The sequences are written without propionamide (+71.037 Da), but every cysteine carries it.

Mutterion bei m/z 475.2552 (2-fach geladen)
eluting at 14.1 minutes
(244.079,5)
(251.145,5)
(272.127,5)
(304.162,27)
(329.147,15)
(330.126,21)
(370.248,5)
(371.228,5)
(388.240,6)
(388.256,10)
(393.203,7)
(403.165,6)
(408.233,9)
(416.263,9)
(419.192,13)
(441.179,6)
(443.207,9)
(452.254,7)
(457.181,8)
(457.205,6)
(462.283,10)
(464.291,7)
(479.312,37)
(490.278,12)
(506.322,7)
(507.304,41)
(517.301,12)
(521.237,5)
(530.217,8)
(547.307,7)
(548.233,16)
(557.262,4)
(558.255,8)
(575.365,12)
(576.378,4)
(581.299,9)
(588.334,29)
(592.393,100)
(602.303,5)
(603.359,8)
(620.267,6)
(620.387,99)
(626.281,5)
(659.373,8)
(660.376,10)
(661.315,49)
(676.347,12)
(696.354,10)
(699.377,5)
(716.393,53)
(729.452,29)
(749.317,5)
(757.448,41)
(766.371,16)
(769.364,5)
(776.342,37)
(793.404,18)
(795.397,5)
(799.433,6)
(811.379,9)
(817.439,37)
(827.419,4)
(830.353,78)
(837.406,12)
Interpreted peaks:
| m/z | ion |
|---|---|
| 330.126 | y2+ +HC |
| 443.207 | y3+ +L |
| 696.354 | y6+ +PGV |
| 793.404 | y7+ +P |
| 408.233 | b4+ |
| 507.304 | b5+ +V |
| 620.387 | b6+ +L |
| 757.448 | b7+ +H |
| 490.278 | b5-NH3+ |
| 603.359 | b6-NH3+ |
| 479.312 | a5+ |
| 592.393 | a6+ |
| 729.452 | a7+ |
Interpretation: RPPGVLHC
Posterior probability: 99%
Other possibilities: n/a
Calculated monoisotopic mass: 948.4964 Da
Mass error: -0.5 ppm
Explained intensity: 40%
Cleavages seen: 6 of 7
Protein match: 2',3'-cyclic-nucleotide 3'-phosphodiesterase (CNP, P09543)
Neutral mass: 948.496 Da

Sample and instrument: This one is from Homo sapiens. Recorded for this sample: material: cerebral cortex; clinical group: chronic traumatic encephalopathy; extract: sarkosyl-insoluble fraction. Protein digestion was performed with trypsin. MS used: timsTOF Pro.